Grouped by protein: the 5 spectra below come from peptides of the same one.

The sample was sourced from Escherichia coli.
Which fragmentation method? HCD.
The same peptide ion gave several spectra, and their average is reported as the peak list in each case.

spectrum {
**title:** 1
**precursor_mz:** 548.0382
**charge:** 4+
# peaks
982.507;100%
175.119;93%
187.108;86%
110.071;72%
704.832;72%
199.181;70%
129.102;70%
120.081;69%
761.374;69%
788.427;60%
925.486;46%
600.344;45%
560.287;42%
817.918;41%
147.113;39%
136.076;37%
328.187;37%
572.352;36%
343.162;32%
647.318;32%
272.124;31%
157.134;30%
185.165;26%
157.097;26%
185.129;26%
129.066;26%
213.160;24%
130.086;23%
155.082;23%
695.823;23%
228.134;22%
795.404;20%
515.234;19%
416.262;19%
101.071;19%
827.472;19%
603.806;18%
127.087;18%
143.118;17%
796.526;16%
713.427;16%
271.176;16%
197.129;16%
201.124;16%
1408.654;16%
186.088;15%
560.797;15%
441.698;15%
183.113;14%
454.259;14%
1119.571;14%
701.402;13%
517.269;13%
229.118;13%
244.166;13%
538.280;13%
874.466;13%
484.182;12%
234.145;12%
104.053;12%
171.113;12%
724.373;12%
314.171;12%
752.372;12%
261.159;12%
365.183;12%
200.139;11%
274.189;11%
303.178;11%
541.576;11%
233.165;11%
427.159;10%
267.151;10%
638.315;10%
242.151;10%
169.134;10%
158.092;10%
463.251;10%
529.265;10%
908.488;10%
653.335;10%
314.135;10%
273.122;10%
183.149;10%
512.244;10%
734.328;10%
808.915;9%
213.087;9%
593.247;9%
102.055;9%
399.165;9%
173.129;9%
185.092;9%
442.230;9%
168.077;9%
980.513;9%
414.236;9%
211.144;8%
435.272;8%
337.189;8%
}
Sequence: AGVDVLLIDSSHGHSEGVLQR 0.99
Identified fragments: 101.07 a2; 102.06 immonium E; 110.07 immonium H; 129.07 b2; 129.10 internal-GV-CO; 157.10 internal-GV; 158.09 y1-NH3; 175.12 y1; 185.17 internal-VL-CO; 200.14 a3; 201.12 internal-ID-CO; 213.16 internal-VL; 228.13 b3; 229.12 internal-ID; 242.15 internal-LQ; 272.12 internal-GVD; 273.12 internal-GVD iso1; 303.18 y2; 314.17 internal-VDV; 328.19 internal-DVL; 343.16 b4; 414.24 a5; 416.26 y3; 427.16 internal-DSSH; 442.23 b5; 463.25 y8++; 560.29 y10++; 560.80 y10++ iso1; 572.35 y5; 603.81 y11++; 638.32 y12-H2O++; 647.32 y12++; 695.82 y13-H2O++; 701.40 y6; 704.83 y13++; 752.37 y14-H2O++; 761.37 y14++; 788.43 y7; 808.92 y15-H2O++; 817.92 y15++; 874.47 y16++; 925.49 y8; 982.51 y9; 1119.57 y10; 1408.65 y13

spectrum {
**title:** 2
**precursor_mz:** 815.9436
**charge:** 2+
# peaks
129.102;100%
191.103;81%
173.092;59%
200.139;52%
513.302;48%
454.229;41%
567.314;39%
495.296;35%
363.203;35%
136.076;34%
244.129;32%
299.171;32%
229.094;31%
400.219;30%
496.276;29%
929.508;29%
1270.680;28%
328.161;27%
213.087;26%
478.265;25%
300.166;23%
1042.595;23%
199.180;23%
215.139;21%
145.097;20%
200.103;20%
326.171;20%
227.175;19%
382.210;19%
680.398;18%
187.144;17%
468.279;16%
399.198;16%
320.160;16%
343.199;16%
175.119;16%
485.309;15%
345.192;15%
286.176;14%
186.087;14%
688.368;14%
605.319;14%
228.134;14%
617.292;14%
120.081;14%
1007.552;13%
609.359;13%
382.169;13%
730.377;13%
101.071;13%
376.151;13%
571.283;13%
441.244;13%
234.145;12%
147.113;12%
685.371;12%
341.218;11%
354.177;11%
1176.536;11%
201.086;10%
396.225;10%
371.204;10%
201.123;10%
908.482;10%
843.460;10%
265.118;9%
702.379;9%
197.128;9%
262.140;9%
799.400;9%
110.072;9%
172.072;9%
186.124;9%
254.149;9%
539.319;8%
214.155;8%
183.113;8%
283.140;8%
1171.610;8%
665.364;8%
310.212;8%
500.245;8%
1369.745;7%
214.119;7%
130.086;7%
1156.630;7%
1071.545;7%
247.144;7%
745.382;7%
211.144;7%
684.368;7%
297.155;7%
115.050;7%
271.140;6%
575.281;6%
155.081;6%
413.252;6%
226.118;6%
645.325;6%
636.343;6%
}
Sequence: AKYPDLQIIGGNVATA 0.99
Identified fragments: 101.07 immonium Q; 136.08 immonium Y; 173.09 y2-H2O; 183.11 b2-NH3; 191.10 y2; 200.14 b2; 228.13 internal-IGG; 229.09 internal-GGN; 244.13 y3-H2O; 262.14 y3; 271.14 internal-GNV; 326.17 internal-PDL; 328.16 internal-GGNV; 341.22 internal-IIGG; 343.20 y4-H2O; 345.19 b3-H2O; 363.20 b3; 376.15 internal-YPD; 454.23 internal-PDLQ; 567.31 internal-PDLQI; 571.28 y7-H2O; 575.28 b5; 680.40 internal-PDLQII; 684.37 y8-H2O; 685.37 b13++; 688.37 b6; 702.38 y8; 799.40 b7-NH3; 929.51 b8; 1042.60 b9; 1156.63 b11; 1270.68 b12; 1369.75 b13

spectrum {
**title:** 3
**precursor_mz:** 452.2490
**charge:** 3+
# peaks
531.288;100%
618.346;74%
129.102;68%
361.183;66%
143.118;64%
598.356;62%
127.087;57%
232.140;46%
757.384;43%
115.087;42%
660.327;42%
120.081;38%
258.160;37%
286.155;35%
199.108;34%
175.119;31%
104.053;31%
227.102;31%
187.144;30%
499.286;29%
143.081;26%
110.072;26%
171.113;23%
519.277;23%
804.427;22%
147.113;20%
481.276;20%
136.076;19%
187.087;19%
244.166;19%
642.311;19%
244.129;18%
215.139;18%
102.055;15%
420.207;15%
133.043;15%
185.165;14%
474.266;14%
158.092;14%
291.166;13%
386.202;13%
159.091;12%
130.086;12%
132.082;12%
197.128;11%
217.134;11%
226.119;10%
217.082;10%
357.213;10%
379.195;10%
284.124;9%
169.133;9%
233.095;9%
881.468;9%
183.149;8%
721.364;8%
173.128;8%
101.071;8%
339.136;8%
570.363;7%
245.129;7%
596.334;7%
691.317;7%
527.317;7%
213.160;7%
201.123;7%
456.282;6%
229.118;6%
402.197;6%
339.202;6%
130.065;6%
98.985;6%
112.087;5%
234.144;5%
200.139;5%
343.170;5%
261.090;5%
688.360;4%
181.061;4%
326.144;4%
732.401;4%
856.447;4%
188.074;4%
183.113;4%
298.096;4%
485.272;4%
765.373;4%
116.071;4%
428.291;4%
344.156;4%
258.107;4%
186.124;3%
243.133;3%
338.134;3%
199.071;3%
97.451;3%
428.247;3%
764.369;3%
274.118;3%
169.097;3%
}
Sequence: AADKLVPEGIEGR 0.99
Identified fragments: 102.06 immonium E; 112.09 immonium R-NH3; 115.09 a2; 143.08 b2; 158.09 y1-NH3; 175.12 y1; 232.14 y2; 258.11 b3; 284.12 internal-PEG; 291.17 b6-NH3++; 339.20 b7-H2O++; 343.17 y3-H2O; 344.16 y3-NH3; 357.21 internal-DKL; 361.18 y3; 379.20 y7++; 386.20 b4; 428.25 internal-ADKL; 456.28 internal-DKLV; 474.27 y4; 481.28 b5-H2O; 485.27 y9++; 499.29 b5; 531.29 y5; 570.36 a6; 598.36 b6; 660.33 y6; 757.38 y7; 856.45 y8; 881.47 b9

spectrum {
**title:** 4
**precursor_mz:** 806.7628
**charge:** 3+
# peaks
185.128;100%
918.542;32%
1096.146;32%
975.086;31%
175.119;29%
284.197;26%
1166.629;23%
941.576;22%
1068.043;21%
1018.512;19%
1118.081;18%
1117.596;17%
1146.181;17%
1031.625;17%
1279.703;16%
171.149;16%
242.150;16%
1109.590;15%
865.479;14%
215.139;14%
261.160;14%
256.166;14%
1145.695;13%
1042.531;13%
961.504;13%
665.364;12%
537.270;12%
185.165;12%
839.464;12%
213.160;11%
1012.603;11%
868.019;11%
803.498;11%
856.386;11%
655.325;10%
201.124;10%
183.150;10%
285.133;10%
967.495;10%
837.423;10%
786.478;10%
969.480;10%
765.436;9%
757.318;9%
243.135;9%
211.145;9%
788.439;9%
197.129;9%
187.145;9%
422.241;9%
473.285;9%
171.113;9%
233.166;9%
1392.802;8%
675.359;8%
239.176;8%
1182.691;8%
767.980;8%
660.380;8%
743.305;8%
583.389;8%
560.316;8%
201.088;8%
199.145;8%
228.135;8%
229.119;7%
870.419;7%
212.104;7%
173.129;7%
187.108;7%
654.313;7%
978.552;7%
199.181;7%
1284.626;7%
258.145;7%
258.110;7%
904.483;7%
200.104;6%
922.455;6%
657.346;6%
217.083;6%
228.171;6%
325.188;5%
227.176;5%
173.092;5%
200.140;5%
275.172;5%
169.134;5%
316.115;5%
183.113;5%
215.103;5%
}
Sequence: ALVVDDEFHLIGMITVKDFQK 0.99
Identified fragments: 185.13 b2; 258.15 y2-NH3; 275.17 y2; 284.20 b3; 422.24 y3; 537.27 y4; 665.36 y5; 765.44 y13++; 865.48 y7; 978.55 y8; 1018.51 y17++; 1068.04 y18++; 1109.59 y9; 1117.60 y19++; 1118.08 y19++ iso1; 1166.63 y10; 1279.70 y11; 1392.80 y12

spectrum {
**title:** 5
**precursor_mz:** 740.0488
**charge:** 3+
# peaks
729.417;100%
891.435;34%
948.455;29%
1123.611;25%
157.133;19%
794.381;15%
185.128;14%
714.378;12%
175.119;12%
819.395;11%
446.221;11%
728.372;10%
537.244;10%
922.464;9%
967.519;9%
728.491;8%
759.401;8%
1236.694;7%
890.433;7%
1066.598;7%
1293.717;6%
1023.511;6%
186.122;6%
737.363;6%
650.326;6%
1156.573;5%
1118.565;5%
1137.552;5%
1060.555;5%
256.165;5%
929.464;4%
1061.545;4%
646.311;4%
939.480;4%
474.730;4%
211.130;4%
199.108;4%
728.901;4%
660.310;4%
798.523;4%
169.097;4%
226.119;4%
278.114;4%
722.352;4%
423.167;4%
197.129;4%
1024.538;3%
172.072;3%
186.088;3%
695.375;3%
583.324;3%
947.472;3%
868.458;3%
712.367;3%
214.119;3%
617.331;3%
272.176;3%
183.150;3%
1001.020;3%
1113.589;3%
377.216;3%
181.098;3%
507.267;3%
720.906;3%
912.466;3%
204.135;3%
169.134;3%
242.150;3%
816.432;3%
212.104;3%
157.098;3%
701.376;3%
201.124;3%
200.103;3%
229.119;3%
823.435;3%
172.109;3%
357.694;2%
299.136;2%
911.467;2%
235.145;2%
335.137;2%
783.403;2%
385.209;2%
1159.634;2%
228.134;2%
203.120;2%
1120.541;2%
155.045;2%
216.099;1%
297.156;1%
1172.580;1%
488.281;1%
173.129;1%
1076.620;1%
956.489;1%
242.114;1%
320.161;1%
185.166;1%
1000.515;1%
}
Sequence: ALAEAGCSAVKVGIGPGSIC[+57.0215]TTR 0.99
Identified fragments: 157.13 a2; 175.12 y1; 185.13 b2; 212.10 internal-GPG; 228.13 internal-GIG; 242.11 internal-PGS; 256.17 b3; 299.14 internal-GPGS; 377.22 y3; 385.21 b4; 446.22 y8++; 474.73 y9++; 537.24 y4; 650.33 y5; 737.36 y6; 794.38 y7; 891.44 y8; 912.47 b20-H2O++; 948.46 y9; 1061.55 y10; 1118.57 y11

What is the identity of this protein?
Inosine-5'-monophosphate dehydrogenase (guaB, P0ADG7).

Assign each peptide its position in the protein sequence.
ALVVDDEFHLIGMITVKDFQK (183-203), AGVDVLLIDSSHGHSEGVLQR (240-260), AKYPDLQIIGGNVATA (266-281), ALAEAGCSAVKVGIGPGSICTTR (286-308), AADKLVPEGIEGR (408-420).

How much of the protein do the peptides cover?
Covered: 94 of 488 residues = 19%.